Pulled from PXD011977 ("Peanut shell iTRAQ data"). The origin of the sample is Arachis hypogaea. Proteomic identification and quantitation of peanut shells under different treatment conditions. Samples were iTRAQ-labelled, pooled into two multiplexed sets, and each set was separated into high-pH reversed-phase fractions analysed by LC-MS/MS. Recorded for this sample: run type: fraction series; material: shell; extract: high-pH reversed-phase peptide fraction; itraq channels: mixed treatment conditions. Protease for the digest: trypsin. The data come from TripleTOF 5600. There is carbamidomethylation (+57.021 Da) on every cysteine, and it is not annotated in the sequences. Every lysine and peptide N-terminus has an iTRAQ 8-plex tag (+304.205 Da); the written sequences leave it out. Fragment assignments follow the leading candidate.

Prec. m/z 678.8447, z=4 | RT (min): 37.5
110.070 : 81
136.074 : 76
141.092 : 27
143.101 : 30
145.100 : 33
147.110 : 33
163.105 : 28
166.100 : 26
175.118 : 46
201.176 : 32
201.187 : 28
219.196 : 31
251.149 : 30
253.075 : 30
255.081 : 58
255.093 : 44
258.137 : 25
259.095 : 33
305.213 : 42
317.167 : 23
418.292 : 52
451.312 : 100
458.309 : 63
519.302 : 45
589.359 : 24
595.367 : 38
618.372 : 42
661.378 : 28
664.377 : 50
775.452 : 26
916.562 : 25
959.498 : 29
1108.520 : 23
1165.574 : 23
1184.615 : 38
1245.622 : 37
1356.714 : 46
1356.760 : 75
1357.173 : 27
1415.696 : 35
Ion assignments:
175.12	y1 +R
458.31	y4 +AIV
595.37	y5 +H
1184.62	y10
418.29	b1 +L
664.38	b3 +MD
1245.62	b8
1415.70	b10 +LG
110.07	imm(H)
136.07	imm(Y)
305.21	cleaved tag
Match: LMDIDSEHLGIPEAEYHAIVR 90%
PTMs: only the fixed ones; Elemental formula: C113[13C]7H190N31[15N]O37S; Calculated monoisotopic mass: 2711.3896 Da; Mass error: -14.7 ppm; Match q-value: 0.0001; Neutral mass: 2711.350 Da; Order not fixed by the main ion series: M2-D3, I4-H8, L9-G10, P12-Y16, A18-V20